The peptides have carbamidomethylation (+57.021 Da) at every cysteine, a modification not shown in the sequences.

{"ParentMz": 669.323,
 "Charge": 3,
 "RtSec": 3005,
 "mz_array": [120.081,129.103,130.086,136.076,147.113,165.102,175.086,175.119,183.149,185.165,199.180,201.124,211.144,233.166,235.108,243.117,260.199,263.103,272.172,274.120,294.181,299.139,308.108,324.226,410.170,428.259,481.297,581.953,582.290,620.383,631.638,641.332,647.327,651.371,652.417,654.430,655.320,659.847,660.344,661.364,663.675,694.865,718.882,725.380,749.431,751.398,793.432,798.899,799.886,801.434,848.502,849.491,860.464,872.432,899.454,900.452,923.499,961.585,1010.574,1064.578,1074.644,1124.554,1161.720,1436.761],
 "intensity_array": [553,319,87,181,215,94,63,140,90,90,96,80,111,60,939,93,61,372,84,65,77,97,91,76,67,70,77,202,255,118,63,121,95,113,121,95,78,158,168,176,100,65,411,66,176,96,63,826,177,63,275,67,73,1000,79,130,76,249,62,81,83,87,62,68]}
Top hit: DFFCDCSIIVEGRIFK [99%]
PTMs: only the fixed ones
Molecular formula: C90H136N22O26S2
Calculated mass: 2004.9438 Da
Neutral mass: 2004.947 Da
Stretches of unproven order: D1-F2, C6-I8, G12-I14
Peak annotations:
* 120.081 = F immonium
* 129.103 = y1-H2O
* 130.086 = y1-NH3
* 147.113 = y1
* 201.124 = internal SI
* 235.108 = a2
* 263.103 = b2
* 294.181 = y2
* 308.108 = internal FC
* 410.170 = b3
* 481.297 = y8(2+)
* 581.953 = y14(3+)
* 582.290 = y14(3+) iso1
* 620.383 = y5
* 661.364 = y11(2+)
* 718.882 = y12(2+)
* 749.431 = y6
* 798.899 = y13(2+)
* 848.502 = y7
* 872.432 = y14(2+)
* 961.585 = y8
* 1436.761 = y12

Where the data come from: Sample conditions: run type: standard. MS2 fragmentation method: HCD. Origin: chemical peptide synthesis.